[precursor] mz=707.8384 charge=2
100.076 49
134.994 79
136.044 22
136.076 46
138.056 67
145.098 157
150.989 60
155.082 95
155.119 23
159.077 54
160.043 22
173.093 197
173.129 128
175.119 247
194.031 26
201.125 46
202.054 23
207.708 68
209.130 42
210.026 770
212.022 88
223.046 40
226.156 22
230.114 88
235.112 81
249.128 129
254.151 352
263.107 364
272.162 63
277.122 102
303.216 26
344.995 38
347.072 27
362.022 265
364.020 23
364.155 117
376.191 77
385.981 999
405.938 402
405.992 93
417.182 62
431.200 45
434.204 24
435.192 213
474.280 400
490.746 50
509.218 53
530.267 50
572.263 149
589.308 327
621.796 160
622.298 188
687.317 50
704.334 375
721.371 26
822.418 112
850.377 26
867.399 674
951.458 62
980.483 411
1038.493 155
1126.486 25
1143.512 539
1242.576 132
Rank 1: ATVM[Dioxidation]LYDDGNKR - 90%
Molecular formula: C58H95N17O22S
Backbone bonds with an ion: 9 of 11
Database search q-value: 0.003
Protein match: Vasodilator-stimulated phosphoprotein (VASP, P50552)
Species: Homo sapiens
Precursor neutral mass: 1413.662 Da
Residues whose order the peaks leave open: A1-T2, G9-N10
Interpreted peaks: 136.076 imm Y | 145.098 a2 | 155.082 b2-H2O | 173.093 b2 | 173.129 int TV-CO | 175.119 y1 | 201.125 int TV | 235.112 int VM[Dioxidation]-CO | 249.128 int M[Dioxidation]L-CO | 254.151 b3-H2O | 263.107 int VM[Dioxidation] | 272.162 b3 | 277.122 int M[Dioxidation]L | 303.216 y2 | 364.155 int TVM[Dioxidation] | 376.191 int VM[Dioxidation]L | 417.182 b4-H2O | 434.204 y7++ | 435.192 b4 | 474.280 y4 | 490.746 y8++ | 530.267 b5-H2O | 572.263 y9++ | 589.308 y5 | 621.796 y10++ | 622.298 y10++ 13C | 704.334 y6 | 850.377 y7-NH3 | 867.399 y7 | 980.483 y8 | 1126.486 y9-NH3 | 1143.512 y9 | 1242.576 y10

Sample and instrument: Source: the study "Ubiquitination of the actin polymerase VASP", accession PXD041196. In terms of species, the sample is from Homo sapiens. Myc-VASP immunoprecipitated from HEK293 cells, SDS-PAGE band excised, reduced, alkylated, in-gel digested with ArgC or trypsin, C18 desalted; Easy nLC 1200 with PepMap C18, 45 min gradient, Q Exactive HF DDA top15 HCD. The sample: strain: HEK293; material: immunoprecipitated Myc-VASP gel band; genotype: overexpression of Myc-tagged human VASP; treatment: MG-132; dose: 10 µM; time: 1 h; extract: Myc immunoprecipitation. The sample was digested using trypsin. Which instrument and fragmentation? Q Exactive HF and HCD.